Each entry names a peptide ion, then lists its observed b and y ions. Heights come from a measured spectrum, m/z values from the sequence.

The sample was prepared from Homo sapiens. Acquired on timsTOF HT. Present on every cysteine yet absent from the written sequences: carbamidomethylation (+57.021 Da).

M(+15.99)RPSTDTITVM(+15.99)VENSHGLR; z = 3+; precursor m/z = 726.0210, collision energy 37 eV
288.203,32 "y2"
304.144,43 "b2"
345.224,68 "y3"
352.655,56 "b6++"
403.179,60 "b7++"
406.704,38 "y7++"
456.238,66 "y8++"
482.283,30 "y4"
510.245,42 "b9++"
529.756,78 "y9++"
569.315,32 "y5"
579.290,100 "y10++"
629.814,53 "y11++"
633.297,52 "b11++"
683.358,43 "y6"
704.303,66 "b6"
794.393,31 "y14++"
805.351,63 "b7"
812.401,78 "y7"
844.917,41 "y15++"
911.469,31 "y8"
918.435,58 "b8"
936.960,47 "y17++"
1001.472,67 "b18++"
1019.483,35 "b9"
1058.505,24 "y9"
1118.551,71 "b10"
1157.573,24 "y10"
1258.621,22 "y11"
1265.586,26 "b11"

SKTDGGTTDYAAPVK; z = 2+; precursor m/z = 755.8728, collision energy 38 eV
343.234,73 "y3"
414.271,69 "y4"
432.209,100 "b4"
489.230,35 "b5"
647.299,36 "b7"
648.372,61 "y6"
748.347,54 "b8"
763.398,25 "y7"
863.374,41 "b9"
864.446,27 "y8"
965.494,18 "y9"
1022.515,24 "y10"
1079.537,18 "y11"
1097.475,16 "b11"
1168.512,28 "b12"
1194.564,16 "y12"
1295.611,20 "y13"
1364.633,18 "b14"

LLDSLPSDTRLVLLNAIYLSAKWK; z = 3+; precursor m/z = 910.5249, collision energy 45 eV
429.234,73 "b4"
532.324,55 "y4"
712.411,62 "b13++"
732.440,70 "y6"
861.493,68 "b16++"
895.504,51 "y7"
1094.628,66 "y19++"
1252.200,100 "y22++"
1310.731,72 "b12"

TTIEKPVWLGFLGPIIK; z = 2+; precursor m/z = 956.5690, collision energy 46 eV
260.197,54 "y2"
445.229,99 "b4"
470.334,50 "y4"
527.355,96 "y5"
573.324,52 "b5"
640.439,46 "y6"
670.377,57 "b6"
769.445,78 "b7"
787.508,53 "y7"
844.529,62 "y8"
955.525,43 "b8"
957.613,100 "y9"
1068.609,48 "b9"
1143.693,47 "y10"
1242.761,54 "y11"
1272.699,34 "b11"
1339.814,78 "y12"
1442.804,49 "b13"
1467.909,31 "y13"
1596.951,27 "y14"

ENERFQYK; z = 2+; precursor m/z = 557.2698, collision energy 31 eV
529.237,81 "b4"
676.305,84 "b5"
741.404,47 "y5"
804.363,85 "b6"
967.427,100 "b7"
984.490,99 "y7"

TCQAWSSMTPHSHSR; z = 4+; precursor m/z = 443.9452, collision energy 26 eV
262.086,64 "b2"
312.154,91 "y5++"
360.680,49 "y6++"
390.144,90 "b3"
411.204,81 "y7++"
486.242,66 "y4"
520.241,100 "y9++"
563.757,87 "y10++"
623.301,94 "y5"
720.354,92 "y6"
952.442,59 "y8"

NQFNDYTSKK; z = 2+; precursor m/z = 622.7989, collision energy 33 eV
390.177,62 "b3"
504.220,61 "b4"
626.351,99 "y5"
741.378,46 "y6"
855.421,40 "y7"
1002.489,100 "y8"

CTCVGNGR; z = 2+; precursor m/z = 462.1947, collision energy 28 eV
262.086,43 "b2"
346.183,24 "y3"
403.205,75 "y4"
422.116,53 "b3"
502.273,75 "y5"
662.304,58 "y6"
763.352,100 "y7"

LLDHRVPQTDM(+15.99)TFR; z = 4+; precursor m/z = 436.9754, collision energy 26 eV
227.175,28 "b2"
322.187,39 "y2"
367.719,85 "b6++"
423.235,34 "y3"
480.275,20 "b8++"
570.270,44 "y4"
588.312,100 "b10++"
635.362,26 "b5"
702.346,39 "y11++"
734.431,46 "b6"
786.345,33 "y6"